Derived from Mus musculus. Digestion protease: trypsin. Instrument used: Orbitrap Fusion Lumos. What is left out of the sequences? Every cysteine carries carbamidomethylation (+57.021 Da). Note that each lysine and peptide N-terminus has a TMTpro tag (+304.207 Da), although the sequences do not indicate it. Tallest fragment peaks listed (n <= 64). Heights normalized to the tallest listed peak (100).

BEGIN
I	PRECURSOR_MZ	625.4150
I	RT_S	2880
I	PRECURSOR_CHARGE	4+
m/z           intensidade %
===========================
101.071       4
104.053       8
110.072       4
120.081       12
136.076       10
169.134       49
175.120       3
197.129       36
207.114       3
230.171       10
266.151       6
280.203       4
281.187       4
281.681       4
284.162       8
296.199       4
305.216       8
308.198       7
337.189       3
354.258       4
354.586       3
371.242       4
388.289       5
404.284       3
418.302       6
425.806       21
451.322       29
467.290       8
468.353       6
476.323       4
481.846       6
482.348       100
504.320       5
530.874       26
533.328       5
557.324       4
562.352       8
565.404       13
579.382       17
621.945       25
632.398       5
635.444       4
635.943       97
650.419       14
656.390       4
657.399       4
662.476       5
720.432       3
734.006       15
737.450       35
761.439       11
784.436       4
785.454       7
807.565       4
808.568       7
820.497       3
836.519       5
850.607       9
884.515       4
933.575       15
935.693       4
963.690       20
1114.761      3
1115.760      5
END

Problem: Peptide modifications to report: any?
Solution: Negative.

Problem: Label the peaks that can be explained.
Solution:
immonium Q 101.07
int(PV-CO) 169.13
int(PV) 197.13
int(PVS-H2O) 266.15
y2-NH3++ 281.68
int(PVS) 284.16
int(PVV) 296.20
cleaved tag 305.22
int(LPP) 308.20
b1 418.30
b2++ 425.81
y1 451.32
y6++ 467.29
b3++ 482.35
int(PPIPV) 504.32
b4++ 530.87
y2-NH3 562.35
y2 579.38
b6++ 635.94
y3 650.42
b8++ 734.01
y4 737.45
y5 836.52
b2 850.61
y6 933.58
a3 935.69
b3 963.69

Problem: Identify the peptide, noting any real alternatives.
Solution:
* LKLPPIPVVPVSAQK, 99%

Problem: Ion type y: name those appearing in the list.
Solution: y1, y2, y3, y4, y5 and y6.

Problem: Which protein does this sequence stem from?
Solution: Mitochondrial import receptor subunit TOM34 (Tomm34, Q9CYG7), residues 142 to 156.

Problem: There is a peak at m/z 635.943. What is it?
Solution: m/z 635.943 is labelled b6++, which refers to the first 6 residues (LKLPPI), charge 2+.

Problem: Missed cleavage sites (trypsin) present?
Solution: 1, on the C-terminal side of K2.